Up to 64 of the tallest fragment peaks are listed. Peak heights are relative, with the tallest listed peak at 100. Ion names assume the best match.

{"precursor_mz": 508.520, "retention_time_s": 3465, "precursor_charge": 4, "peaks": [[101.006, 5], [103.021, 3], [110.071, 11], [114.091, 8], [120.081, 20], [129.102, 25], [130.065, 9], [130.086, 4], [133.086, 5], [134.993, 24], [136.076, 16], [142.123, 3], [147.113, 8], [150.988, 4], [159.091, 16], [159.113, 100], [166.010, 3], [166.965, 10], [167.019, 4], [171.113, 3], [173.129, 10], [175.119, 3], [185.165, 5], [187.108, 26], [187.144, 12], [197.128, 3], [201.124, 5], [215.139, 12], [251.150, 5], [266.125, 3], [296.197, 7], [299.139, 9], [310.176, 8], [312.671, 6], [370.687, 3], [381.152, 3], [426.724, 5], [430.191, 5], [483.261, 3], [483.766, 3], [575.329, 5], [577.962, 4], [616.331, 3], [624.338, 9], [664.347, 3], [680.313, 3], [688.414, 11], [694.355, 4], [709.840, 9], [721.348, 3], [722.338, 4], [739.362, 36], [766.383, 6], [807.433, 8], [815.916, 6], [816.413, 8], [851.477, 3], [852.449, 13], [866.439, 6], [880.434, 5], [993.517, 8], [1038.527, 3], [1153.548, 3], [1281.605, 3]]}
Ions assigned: y1 147.11, y2 310.18, y5 624.34, y5++ 312.67, y6 739.36, y7 852.45, y7++ 426.72, y8 1038.53, y9 1153.55, y10 1281.61, y11++ 709.84, y12++ 766.38, y13++ 815.92, y14++ 866.44, y14+++ 577.96, b2 187.11, y1-H2O 129.10, y1-NH3 130.09, y6-H2O 721.35, y6-NH3 722.34, a2 159.11, int. TV-CO 173.13, int. LT-CO 187.14, int. LT-H2O 197.13, int. TV 201.12, int. LT 215.14, int. LH 251.15, int. HQ 266.13, int. HQD 381.15, int. N(deam)GKE 430.19, H immonium 110.07, Y immonium 136.08, W immonium 159.09, y13++ 13C 816.41
Interpretation: SVLTVLHQDWLN(deam)GKEYK
Est. probability: 0.99
Monoisotopic mass: 2030.0473 Da
Measured neutral mass: 2030.051 Da
Residues whose order the peaks leave open: S1-V2, G13-E15

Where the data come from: The sample was sourced from Homo sapiens. Deep proteome mapping of normal healthy human ureter tissue. Whole-tissue protein extract was prefractionated by OFFGel isoelectric focusing into 12 fractions, each digested and analysed separately, and the resulting proteome was compared qualitatively with urine, urinary exosome, kidney, bladder and prostate databases. The spectra were recorded with HCD fragmentation.